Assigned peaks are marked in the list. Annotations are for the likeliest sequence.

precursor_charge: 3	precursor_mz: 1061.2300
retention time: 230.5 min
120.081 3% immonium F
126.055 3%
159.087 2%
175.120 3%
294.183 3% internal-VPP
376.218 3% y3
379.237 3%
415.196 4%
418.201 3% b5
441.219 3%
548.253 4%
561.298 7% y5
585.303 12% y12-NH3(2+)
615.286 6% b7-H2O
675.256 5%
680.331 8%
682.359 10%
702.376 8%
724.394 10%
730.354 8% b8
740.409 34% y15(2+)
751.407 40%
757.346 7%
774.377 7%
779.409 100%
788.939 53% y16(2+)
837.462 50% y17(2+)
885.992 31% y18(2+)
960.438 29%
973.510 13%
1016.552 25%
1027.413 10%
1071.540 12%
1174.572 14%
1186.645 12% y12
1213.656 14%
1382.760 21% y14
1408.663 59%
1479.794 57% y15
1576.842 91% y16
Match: AAFGASQPPPPSFGVPPPPPVGGVALLDGQTQK
Match confidence: high, 90%
Modified residues: none
Calculated monoisotopic mass: 3180.6608 Da
Intensity explained: 50%
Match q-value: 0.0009
Another precursor seems to contribute: LWDAEVFSTLGEAEGAEAAR [z=2] - y1 175.120, b3 415.196, y8 774.377, y10 960.438, y12 1174.572, y14 1408.663

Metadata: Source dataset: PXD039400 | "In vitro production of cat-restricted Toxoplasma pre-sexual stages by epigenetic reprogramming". Species listed for the study: Homo sapiens and Toxoplasma gondii RH. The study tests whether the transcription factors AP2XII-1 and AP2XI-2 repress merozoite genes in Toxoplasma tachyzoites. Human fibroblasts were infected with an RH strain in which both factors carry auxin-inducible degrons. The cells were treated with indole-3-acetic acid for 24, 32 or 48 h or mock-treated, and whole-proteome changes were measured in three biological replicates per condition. The sample: strain: RH AP2XII-1 mAID / AP2XI-2 mAID; material: infected human foreskin fibroblast cells; genotype: AP2XII-1 and AP2XI-2 conditional double knockdown (auxin-inducible degron); treatment: indole-3-acetic acid (AP2 depletion); time: 48 h; medium: DMEM with 10% fetal bovine serum. The peptides result from digestion with trypsin. Data were collected on Q Exactive HF.